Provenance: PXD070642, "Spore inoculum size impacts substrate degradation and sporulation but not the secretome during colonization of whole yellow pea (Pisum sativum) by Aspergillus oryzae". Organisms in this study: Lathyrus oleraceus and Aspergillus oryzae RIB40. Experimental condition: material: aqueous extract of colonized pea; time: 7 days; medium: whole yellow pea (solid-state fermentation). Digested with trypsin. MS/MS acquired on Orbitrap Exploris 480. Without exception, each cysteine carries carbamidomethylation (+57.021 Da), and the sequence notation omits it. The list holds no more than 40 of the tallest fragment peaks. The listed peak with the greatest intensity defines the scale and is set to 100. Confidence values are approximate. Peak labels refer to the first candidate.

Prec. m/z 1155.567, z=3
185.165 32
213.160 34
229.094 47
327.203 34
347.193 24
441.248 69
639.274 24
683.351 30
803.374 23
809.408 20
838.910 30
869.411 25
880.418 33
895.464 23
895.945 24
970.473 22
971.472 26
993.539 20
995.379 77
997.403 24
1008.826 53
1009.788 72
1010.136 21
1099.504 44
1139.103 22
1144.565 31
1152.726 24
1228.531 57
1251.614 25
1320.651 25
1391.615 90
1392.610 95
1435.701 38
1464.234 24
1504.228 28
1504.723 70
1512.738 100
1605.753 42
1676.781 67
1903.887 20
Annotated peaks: [(347.193, "y3"), (683.351, "y6"), (869.411, "y8"), (970.473, "y9"), (1099.504, "y10"), (1228.531, "y11"), (1391.615, "y12"), (1605.753, "y14"), (803.374, "y14 2+"), (1676.781, "y15"), (1903.887, "y17"), (1435.701, "y27 2+"), (1464.234, "y28 2+"), (1512.738, "y29 2+"), (213.160, "b2"), (327.203, "b3"), (441.248, "b4"), (1320.651, "b14"), (1504.228, "y29-NH3 2+"), (185.165, "a2"), (229.094, "int(NN)"), (971.472, "y9 isotope"), (1392.610, "y12 isotope"), (1504.723, "y29-NH3 2+ isotope")]
Peptide call: LVNNPGPSGQDVAALQNLATLYEETGEHAQAEK
Assignment confidence: 99%
Modifications: none
Monoisotopic mass: 3463.6856 Da
Intensity explained: 67%
Backbone bonds with an ion: 16 of 32
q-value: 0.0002
Protein match: DNA, SC111 (AO090701000867, Q2U7E8)
Location: 109-141
Precursor neutral mass: 3463.679 Da